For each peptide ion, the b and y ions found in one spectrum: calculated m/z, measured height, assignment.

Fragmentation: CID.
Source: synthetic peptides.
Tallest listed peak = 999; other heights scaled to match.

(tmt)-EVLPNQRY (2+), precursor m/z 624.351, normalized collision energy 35
mass = 338.182; height = 20; annotation = y2
mass = 359.213; height = 320; annotation = b1
mass = 445.248; height = 40; annotation = y7^2
mass = 458.281; height = 410; annotation = b2
mass = 466.241; height = 30; annotation = y3
mass = 533.814; height = 889; annotation = b7^2
mass = 571.365; height = 999; annotation = b3
mass = 580.284; height = 20; annotation = y4
mass = 668.418; height = 30; annotation = b4
mass = 677.337; height = 440; annotation = y5
mass = 782.461; height = 160; annotation = b5
mass = 790.421; height = 250; annotation = y6
mass = 889.489; height = 280; annotation = y7
mass = 910.520; height = 70; annotation = b6
mass = 1066.621; height = 10; annotation = b7

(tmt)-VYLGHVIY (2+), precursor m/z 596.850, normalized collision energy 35
mass = 295.165; height = 20; annotation = y2
mass = 400.237; height = 659; annotation = b5^2
mass = 449.771; height = 999; annotation = b6^2
mass = 492.302; height = 70; annotation = b2
mass = 506.313; height = 739; annotation = b7^2
mass = 531.293; height = 20; annotation = y4
mass = 605.386; height = 10; annotation = b3
mass = 662.407; height = 90; annotation = b4
mass = 799.466; height = 80; annotation = b5
mass = 898.535; height = 60; annotation = b6

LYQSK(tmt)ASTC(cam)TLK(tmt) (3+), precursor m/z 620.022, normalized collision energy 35
mass = 277.155; height = 67; annotation = b2
mass = 375.723; height = 111; annotation = y4^2
mass = 376.276; height = 999; annotation = y1
mass = 405.213; height = 89; annotation = b3
mass = 425.255; height = 178; annotation = b5^2
mass = 426.247; height = 155; annotation = y5^2
mass = 460.774; height = 422; annotation = b6^2
mass = 469.763; height = 200; annotation = y6^2
mass = 489.360; height = 577; annotation = y2
mass = 492.245; height = 89; annotation = b4
mass = 504.290; height = 400; annotation = b7^2
mass = 505.281; height = 67; annotation = y7^2
mass = 554.814; height = 466; annotation = b8^2
mass = 590.407; height = 666; annotation = y3
mass = 634.829; height = 89; annotation = b9^2
mass = 683.910; height = 178; annotation = y8^2
mass = 685.353; height = 178; annotation = b10^2
mass = 727.426; height = 555; annotation = y9^2
mass = 741.895; height = 289; annotation = b11^2
mass = 750.438; height = 666; annotation = y4
mass = 791.455; height = 311; annotation = y10^2
mass = 849.503; height = 111; annotation = b5
mass = 851.486; height = 621; annotation = y5
mass = 920.540; height = 178; annotation = b6
mass = 938.518; height = 266; annotation = y6
mass = 1007.572; height = 67; annotation = b7
mass = 1009.555; height = 200; annotation = y7
mass = 1108.620; height = 89; annotation = b8